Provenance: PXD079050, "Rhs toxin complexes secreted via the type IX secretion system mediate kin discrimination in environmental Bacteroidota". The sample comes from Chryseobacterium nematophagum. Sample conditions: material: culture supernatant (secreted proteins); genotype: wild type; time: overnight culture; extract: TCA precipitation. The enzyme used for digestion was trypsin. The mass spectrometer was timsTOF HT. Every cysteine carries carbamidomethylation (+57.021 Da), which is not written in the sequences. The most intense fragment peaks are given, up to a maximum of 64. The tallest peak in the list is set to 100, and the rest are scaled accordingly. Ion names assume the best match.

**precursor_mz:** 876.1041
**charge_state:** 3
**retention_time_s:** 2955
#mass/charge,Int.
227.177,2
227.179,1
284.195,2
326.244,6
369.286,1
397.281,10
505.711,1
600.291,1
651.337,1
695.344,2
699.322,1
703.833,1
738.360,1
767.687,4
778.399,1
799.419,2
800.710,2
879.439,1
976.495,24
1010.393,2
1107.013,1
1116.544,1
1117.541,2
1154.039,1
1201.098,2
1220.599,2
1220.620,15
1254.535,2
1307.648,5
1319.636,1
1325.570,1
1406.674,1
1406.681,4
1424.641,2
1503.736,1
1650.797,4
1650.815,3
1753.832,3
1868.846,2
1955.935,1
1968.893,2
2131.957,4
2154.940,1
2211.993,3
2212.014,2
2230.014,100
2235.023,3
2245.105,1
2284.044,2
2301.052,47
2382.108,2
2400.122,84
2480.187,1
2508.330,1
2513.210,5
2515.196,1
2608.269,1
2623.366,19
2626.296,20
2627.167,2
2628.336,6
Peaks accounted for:
778.40	y6
879.44	y7 +T
976.50	y8 +P
1220.62	y10 +PF
1307.65	y11 +S
1868.85	y15
2230.01	y18 +PYT
2301.05	y19 +A
767.69	y19^3
2400.12	y20 +V
800.71	y20^3
2513.21	y21 +I
227.18	b2 +LI
326.24	b3 +V
397.28	b4 +A
1319.64	b11
1406.67	b12 +S
703.83	b12^2
1503.74	b13 +P
1650.80	b14 +F
2480.19	b21
2211.99	y18-18
1107.01	y18-17^2
2284.04	y19-17
2382.11	y20-18
1116.54	b19-18^2
369.29	a4
2626.30	prec
284.20	internal-IVA
Proposed sequence: LIVAPYTTHCYSPFPTQCLMVK
Estimated confidence: 0.99
PTMs: only the fixed ones; Chemical formula: C120H184N28O32S3; Theoretical neutral mass: 2625.2794 Da; Backbone bonds with an ion: 12 of 21; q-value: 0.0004; Neutral mass: 2625.290 Da; Termini: one end was not made by the enzyme